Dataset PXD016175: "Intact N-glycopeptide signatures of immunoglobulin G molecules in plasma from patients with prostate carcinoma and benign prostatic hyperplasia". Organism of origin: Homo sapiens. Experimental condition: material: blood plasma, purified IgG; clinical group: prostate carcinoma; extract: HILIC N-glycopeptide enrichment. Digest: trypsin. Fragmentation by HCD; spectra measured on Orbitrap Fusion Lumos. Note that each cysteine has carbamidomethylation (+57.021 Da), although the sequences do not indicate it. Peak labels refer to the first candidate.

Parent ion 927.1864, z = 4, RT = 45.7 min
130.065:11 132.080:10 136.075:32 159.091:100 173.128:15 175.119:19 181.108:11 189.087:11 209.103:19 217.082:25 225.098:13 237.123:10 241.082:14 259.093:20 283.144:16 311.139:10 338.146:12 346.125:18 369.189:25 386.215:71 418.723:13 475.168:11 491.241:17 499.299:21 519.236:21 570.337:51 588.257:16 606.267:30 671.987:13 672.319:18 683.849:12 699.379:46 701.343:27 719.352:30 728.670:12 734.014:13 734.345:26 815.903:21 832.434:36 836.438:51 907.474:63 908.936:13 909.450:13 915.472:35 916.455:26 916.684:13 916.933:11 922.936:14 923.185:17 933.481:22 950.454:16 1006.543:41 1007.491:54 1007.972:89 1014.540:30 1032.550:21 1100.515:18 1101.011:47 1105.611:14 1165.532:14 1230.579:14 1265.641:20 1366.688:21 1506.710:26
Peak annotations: y1 +R = 175.119, y3 +PN = 386.215, y4 +L = 499.299, y5 +A = 570.337, y6 +E = 699.379, y7 +H = 836.438, y7^2 = 418.723, y8 +A = 907.474, y9 +V = 1006.543, y10 +V = 1105.611, y11 +C = 1265.641, y12 +T = 1366.688, y12^2 = 683.849, y14^2 +TY = 815.903, y16^2 +GE = 908.936, y17^2 +T(-h2o) = 950.454, y18^3 +N = 671.987, y19^2 +W = 1100.515, y19^3 = 734.014, b2 +YF = 311.139, b4 +AH = 519.236, b5 +S = 606.267, b6 +I = 719.352, b7 +L = 832.434, b8 +T = 933.481, b9 +V = 1032.550, b13 = 1506.710, y3-NH3 = 369.189, b5-H2O = 588.257, b6-H2O = 701.343, b8-H2O = 915.472, b9-H2O = 1014.540, a2 = 283.144, a4 = 491.241, p-NH3^4 = 922.936, internal AH-CO = 181.108, internal SE-CO = 189.087, internal AH = 209.103, internal SE = 217.082, internal HS = 225.098, internal EE-H2O = 241.082, internal EE = 259.093, internal AHE = 338.146, internal SEE = 346.125, internal SEEE = 475.168, imm Y = 136.075, imm W = 159.091, y18^3 M+1 = 672.319, y19^3 M+1 = 734.345, p-NH3^4 M+1 = 923.185, y19^2 M+1 = 1101.011
Peptide call: YFAHSILTVSEEEWNT(-h2o)GETYTCVVAHEALPNR (good)
Mods: dehydration on T16; Elemental formula: C165H241N43O53S; Intensity explained: 82%; Species: Homo sapiens; Precursor neutral mass: 3704.716 Da; Residues whose order the peaks leave open: Y1-F2, A3-H4, S10-E13, G17-E18, T19-Y20, P30-N31